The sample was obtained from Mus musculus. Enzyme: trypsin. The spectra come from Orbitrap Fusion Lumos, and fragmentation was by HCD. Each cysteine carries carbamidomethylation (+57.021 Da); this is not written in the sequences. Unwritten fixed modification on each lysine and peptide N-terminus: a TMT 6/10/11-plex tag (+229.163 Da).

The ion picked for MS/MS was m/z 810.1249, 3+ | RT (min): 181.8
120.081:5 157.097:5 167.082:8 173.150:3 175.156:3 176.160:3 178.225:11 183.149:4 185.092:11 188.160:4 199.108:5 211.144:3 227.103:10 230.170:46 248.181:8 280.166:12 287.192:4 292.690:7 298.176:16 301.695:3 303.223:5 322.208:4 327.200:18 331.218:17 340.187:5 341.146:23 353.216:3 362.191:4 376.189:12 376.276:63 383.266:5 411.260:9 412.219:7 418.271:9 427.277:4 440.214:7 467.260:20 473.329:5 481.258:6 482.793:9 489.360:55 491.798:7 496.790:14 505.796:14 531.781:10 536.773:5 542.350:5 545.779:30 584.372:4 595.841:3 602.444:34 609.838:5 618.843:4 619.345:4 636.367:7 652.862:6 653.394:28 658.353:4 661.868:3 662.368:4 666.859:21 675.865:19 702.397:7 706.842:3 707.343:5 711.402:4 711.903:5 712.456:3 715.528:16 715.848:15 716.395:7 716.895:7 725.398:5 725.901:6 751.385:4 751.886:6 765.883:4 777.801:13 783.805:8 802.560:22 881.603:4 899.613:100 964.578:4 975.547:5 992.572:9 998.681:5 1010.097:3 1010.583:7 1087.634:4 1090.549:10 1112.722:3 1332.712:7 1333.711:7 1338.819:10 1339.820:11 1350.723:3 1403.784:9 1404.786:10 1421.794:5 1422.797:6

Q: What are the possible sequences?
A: TPRS(ph)PLEPENVPSLLLK, probability 99%

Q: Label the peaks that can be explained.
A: y1 +K (376.276), y2 +L (489.360), y3 +L (602.444), y4 +L (715.528), y5 +S (802.560), y6 +P (899.613), y7 +V (998.681), y8 +N (1112.722), y10 +PE (1338.819), b1 +T (331.218), b3 +PR (584.372), b3²⁺ (292.690), b4²⁺ +S(ph) (376.189), b6²⁺ +PL (481.258), b7 +E (1090.549), b7²⁺ (545.779), b10²⁺ +PEN (715.848), y6-H2O (881.603), b4-H3PO4 (653.394), b4-H3PO4²⁺ (327.200), b7-H3PO4 (992.572), b7-H3PO4²⁺ (496.790), b7-H2O²⁺ (536.773), b9-H3PO4²⁺ (609.838), b10-H3PO4 (1332.712), b10-H3PO4²⁺ (666.859), b10-H2O²⁺ (706.842), b11-H3PO4²⁺ (716.395), a1 (303.223), PS-CO internal (157.097), PS-H2O internal (167.082), PL-CO internal (183.149), PS internal (185.092), EP-CO internal (199.108), PL internal (211.144), EP internal (227.103), PSL-H2O internal (280.166), PSL internal (298.176), PLE internal (340.187), PEN internal (341.146), PSLL internal (411.260), PENV internal (440.214), cleaved tag (230.170), b10-H2O²⁺+i (707.343), b11-H3PO4²⁺+i (716.895), b10-H3PO4+i (1333.711), y10+i (1339.820)

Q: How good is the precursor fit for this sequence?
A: The m/z should be 810.1254 in theory, so the error is -0.6 ppm.

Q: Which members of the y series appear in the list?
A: y1, y2, y3, y4, y5, y6, y7, y8 and y10.

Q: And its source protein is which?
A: Terminal uridylyltransferase 4 (Tut4, B2RX14), residues 173 to 189.

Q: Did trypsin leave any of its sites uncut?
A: 1 left uncut: after R3.